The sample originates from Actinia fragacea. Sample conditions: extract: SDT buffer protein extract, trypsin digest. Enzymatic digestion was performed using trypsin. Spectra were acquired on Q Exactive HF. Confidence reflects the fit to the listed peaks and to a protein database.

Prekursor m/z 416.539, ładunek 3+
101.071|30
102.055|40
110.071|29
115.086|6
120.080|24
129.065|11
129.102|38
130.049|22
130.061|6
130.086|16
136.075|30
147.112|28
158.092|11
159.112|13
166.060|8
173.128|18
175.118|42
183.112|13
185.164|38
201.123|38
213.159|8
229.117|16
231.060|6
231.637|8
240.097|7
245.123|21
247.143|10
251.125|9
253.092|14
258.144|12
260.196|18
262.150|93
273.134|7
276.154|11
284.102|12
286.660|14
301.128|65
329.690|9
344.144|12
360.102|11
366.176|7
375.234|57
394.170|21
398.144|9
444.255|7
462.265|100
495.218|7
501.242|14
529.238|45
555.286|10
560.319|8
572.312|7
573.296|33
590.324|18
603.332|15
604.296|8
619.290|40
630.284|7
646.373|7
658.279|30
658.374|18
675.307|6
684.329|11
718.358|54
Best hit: YHDLEQSLSR 99%
Modifications: none; Theoretical neutral mass: 1246.5942 Da; Matched intensity: 61%; Bonds covered: 7 of 9; Precursor neutral mass: 1246.595 Da; Order not shown by the fragments: Y1-H2, D3-L4
Fragment ions:
101.071|30 <immonium Q>
102.055|40 <immonium E>
110.071|29 <immonium H>
115.086|6 <?>
120.080|24 <?>
129.065|11 <?>
129.102|38 <?>
130.049|22 <?>
130.061|6 <?>
130.086|16 <?>
136.075|30 <immonium Y>
147.112|28 <?>
158.092|11 <y1-NH3>
159.112|13 <?>
166.060|8 <?>
173.128|18 <SL-CO internal>
175.118|42 <y1>
183.112|13 <SL-H2O internal>
185.164|38 <?>
201.123|38 <SL internal>
213.159|8 <?>
229.117|16 <DL internal>
231.060|6 <?>
231.637|8 <y4^2+>
240.097|7 <?>
245.123|21 <y2-NH3>
247.143|10 <?>
251.125|9 <?>
253.092|14 <HD internal>
258.144|12 <?>
260.196|18 <?>
262.150|93 <y2>
273.134|7 <a2>
276.154|11 <?>
284.102|12 <?>
286.660|14 <y5-H2O^2+>
301.128|65 <b2>
329.690|9 <?>
344.144|12 <?>
360.102|11 <?>
366.176|7 <HDL internal>
375.234|57 <y3>
394.170|21 <?>
398.144|9 <b3-H2O>
444.255|7 <y4-H2O>
462.265|100 <y4>
495.218|7 <HDLE internal>
501.242|14 <a4>
529.238|45 <b4>
555.286|10 <?>
560.319|8 <?>
572.312|7 <y5-H2O>
573.296|33 <y5-NH3>
590.324|18 <y5>
603.332|15 <?>
604.296|8 <?>
619.290|40 <?>
630.284|7 <a5>
646.373|7 <?>
658.279|30 <b5>
658.374|18 <?>
675.307|6 <?>
684.329|11 <?>
718.358|54 <?>